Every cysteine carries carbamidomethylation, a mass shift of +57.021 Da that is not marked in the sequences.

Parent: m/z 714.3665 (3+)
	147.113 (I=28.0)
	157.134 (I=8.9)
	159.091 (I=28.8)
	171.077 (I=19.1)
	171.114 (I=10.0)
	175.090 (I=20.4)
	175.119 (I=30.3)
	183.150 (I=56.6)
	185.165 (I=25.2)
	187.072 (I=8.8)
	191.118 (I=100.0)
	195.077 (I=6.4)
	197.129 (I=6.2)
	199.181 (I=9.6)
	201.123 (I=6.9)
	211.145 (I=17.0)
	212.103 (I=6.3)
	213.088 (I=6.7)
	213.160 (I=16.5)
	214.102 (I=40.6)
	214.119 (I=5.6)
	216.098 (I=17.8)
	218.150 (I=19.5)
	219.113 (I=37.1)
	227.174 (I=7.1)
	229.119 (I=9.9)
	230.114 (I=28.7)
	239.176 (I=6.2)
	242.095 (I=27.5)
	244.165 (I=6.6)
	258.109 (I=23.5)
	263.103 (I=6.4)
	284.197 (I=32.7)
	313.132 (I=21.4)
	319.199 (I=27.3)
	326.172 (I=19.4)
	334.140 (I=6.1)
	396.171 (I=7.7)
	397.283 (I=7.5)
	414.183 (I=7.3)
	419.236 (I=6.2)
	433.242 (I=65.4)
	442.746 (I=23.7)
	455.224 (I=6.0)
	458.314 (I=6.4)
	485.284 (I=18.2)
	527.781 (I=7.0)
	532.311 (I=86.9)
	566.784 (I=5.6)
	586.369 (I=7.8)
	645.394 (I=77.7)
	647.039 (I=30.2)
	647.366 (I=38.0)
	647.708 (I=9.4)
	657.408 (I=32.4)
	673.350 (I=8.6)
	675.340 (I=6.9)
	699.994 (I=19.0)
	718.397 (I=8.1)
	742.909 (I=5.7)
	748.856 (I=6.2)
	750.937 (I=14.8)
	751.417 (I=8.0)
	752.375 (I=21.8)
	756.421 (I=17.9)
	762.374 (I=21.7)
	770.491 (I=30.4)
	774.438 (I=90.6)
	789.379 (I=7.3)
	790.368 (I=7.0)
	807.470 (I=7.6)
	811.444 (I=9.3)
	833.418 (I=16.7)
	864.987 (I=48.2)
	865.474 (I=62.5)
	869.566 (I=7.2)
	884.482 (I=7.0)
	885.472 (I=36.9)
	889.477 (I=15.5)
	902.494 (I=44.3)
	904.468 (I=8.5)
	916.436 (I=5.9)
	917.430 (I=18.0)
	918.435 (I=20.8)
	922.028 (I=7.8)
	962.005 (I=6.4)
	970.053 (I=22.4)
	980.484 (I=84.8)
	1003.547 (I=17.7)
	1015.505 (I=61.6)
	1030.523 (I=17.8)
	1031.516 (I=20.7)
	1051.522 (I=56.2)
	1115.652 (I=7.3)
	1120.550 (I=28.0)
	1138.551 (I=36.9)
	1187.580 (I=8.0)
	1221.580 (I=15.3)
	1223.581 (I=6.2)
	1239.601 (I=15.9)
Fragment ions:
| m/z | ion |
|---|---|
| 147.113 | y1 +K |
| 218.150 | y2 +A |
| 319.199 | y3 +T |
| 433.242 | y4 +N |
| 532.311 | y5 +V |
| 645.394 | y6 +I |
| 774.438 | y7 +E |
| 902.494 | y8 +Q |
| 1003.547 | y9 +T |
| 962.005 | y17^2+ |
| 219.113 | b2 +AF |
| 334.140 | b3 +D |
| 752.375 | b6 +YRV |
| 980.484 | b8 +LD |
| 1051.522 | b9 +A |
| 1138.551 | b10 +S |
| 1239.601 | b11 +T |
| 748.856 | b13^2+ +QE |
| 201.123 | y2-NH3 |
| 756.421 | y7-H2O |
| 884.482 | y8-H2O |
| 885.472 | y8-NH3 |
| 442.746 | y8-H2O^2+ |
| 1120.550 | b10-H2O |
| 191.118 | a2 |
| 185.165 | int VL-CO |
| 187.072 | int DA |
| 212.103 | int TQ-H2O |
| 213.160 | int VL |
| 214.119 | int VN |
| 216.098 | int NT |
| 229.119 | int LD |
| 230.114 | int TQ |
| 258.109 | int QE |
| 263.103 | int FD |
Peptide: AFDYRVLDASTQEIVNTAK (prob. 0.99)
PTMs: none; Molecular formula: C94H149N25O32; Mass error: -1.1 ppm; Matched intensity: 50%; Bond coverage: 14 of 18; From protein: Small ribosomal subunit protein uS10 (rpsJ, A1B026); Taxon: Paracoccus denitrificans

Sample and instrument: Source organism: Paracoccus denitrificans PD1222. Sample details: strain: PD1222; material: cells; time: mid-exponential phase; extract: SDS lysate, tryptic peptides (SP3). Protease for the digest: trypsin. Acquisition was done on Q Exactive.